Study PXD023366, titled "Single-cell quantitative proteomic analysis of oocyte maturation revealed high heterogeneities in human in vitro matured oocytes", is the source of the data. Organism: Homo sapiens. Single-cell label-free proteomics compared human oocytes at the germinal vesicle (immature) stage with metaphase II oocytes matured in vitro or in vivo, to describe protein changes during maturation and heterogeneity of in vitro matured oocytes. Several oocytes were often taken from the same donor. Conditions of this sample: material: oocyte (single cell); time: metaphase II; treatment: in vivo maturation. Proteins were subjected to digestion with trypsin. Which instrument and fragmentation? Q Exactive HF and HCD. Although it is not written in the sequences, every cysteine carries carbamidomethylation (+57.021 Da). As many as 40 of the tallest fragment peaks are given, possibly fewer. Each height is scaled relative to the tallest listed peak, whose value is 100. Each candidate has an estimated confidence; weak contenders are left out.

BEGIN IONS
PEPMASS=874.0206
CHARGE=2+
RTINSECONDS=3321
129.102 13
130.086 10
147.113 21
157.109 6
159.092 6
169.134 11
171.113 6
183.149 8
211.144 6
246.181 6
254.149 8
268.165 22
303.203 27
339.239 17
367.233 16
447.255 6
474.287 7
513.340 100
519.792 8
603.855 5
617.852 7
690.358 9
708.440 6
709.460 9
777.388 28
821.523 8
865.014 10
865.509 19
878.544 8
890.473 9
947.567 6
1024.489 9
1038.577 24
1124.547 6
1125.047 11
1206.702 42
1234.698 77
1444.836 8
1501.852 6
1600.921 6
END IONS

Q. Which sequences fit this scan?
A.
#1 RPLEVLLGCPVPLGVK - 0.99

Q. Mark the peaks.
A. 129.10 (y1-H2O); 130.09 (y1-NH3); 147.11 (y1); 171.11 (int. LG); 183.15 (int. PL-CO); 211.14 (int. PL); 246.18 (y2); 268.17 (int. PLG); 303.20 (y3); 367.23 (int. VPLG); 513.34 (y5); 519.79 (b9++); 617.85 (b11++); 708.44 (b6); 709.46 (y7); 821.52 (b7); 865.01 (precursor-H2O++); 865.51 (precursor-NH3++); 878.54 (b8); 1038.58 (b9); 1206.70 (a11); 1234.70 (b11); 1444.84 (b13); 1501.85 (b14); 1600.92 (b15)

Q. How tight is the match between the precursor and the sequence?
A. The theoretical m/z is 874.0186, which gives an error of +2.3 ppm.

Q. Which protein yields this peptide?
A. NACHT, LRR and PYD domains-containing protein 5 (NLRP5, P59047), residues 647 to 662.

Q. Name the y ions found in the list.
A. y1, y2, y3, y5 and y7.